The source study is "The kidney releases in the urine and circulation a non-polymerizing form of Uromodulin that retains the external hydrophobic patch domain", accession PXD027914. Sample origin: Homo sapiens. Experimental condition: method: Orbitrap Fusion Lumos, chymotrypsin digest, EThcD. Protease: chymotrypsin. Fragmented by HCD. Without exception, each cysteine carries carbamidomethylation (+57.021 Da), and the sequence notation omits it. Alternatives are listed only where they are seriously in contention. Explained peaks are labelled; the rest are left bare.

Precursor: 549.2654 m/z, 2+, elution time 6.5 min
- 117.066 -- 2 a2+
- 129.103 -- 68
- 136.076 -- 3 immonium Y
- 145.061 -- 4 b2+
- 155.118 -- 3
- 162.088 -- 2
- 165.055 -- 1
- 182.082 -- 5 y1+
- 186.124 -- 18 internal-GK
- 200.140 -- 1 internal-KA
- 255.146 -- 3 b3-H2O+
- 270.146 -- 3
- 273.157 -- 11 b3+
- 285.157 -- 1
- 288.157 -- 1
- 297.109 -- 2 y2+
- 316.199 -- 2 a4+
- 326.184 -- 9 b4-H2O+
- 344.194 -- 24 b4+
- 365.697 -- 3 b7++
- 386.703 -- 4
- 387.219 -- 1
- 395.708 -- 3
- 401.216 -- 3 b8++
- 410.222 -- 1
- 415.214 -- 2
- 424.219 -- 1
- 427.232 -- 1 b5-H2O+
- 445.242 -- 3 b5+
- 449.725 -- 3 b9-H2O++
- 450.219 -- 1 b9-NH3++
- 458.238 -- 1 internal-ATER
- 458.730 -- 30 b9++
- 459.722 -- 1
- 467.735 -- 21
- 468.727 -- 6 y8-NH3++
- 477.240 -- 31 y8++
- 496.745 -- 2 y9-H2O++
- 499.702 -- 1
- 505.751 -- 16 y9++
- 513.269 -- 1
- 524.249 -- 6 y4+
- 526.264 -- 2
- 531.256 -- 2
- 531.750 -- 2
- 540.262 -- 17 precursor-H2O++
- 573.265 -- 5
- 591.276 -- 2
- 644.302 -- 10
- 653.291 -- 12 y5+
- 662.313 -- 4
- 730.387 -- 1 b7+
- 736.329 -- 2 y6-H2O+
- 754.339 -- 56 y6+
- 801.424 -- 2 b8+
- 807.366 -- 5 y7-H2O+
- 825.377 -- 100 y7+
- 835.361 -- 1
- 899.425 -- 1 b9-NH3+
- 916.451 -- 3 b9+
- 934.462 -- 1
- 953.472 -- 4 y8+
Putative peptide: SGKATERADY, probability 0.99
Modifications: none; Error: +1.2 ppm; Bonds covered: 9 of 9; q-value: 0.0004; From protein: Agrin (AGRN, O00468); Residues: 1932-1941; Measured neutral mass: 1096.516 Da